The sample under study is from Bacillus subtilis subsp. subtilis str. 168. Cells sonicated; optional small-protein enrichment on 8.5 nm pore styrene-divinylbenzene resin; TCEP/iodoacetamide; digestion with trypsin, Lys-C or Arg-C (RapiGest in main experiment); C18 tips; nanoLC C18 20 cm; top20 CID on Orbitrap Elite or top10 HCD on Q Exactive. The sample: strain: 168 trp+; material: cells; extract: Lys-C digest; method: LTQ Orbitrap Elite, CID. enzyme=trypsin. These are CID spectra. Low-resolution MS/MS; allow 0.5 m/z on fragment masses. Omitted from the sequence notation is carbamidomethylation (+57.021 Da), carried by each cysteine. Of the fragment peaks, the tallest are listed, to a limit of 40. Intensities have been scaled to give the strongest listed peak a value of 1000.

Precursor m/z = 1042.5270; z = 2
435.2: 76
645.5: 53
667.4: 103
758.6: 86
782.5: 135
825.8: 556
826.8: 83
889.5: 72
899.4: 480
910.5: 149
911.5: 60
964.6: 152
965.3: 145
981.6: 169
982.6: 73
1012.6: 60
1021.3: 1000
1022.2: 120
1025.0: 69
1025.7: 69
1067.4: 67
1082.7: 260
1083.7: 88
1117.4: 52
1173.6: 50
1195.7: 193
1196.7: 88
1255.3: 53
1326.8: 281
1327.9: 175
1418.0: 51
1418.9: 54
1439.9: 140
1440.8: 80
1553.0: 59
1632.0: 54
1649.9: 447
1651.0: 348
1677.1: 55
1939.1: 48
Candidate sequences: {"[Carbamyl]-LMFPILMLTAKDEEFDK": 0.85, "something else": 0.15}
Modifications: carbamylation on the N-terminus
Elemental formula: C95H150N20O28S2
Monoisotopic mass: 2083.0370 Da
Error: +1.2 ppm
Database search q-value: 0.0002
Protein match: Alkaline phosphatase synthesis transcriptional regulatory protein PhoP (phoP, P13792)
Position in protein: 73-89
Order not shown by the fragments: L1-M2, E13-K17
Peak assignments: 435.2 [b3], 645.5 [b5], 667.4 [y5], 758.6 [b6], 782.5 [y6], 825.8 [y14^2], 889.5 [b7], 899.4 [y15^2], 910.5 [y7], 911.5 [y7 13C], 964.6 [y8-NH3 or y16^2], 981.6 [y8], 982.6 [y8 13C], 1082.7 [y9], 1083.7 [y9 13C], 1195.7 [y10], 1196.7 [y10 13C], 1326.8 [y11], 1327.9 [y11 13C], 1418.0 [b12], 1418.9 [b12 13C], 1439.9 [y12], 1440.8 [y12 13C], 1553.0 [y13], 1632.0 [y14-H2O], 1649.9 [y14], 1651.0 [y14 13C]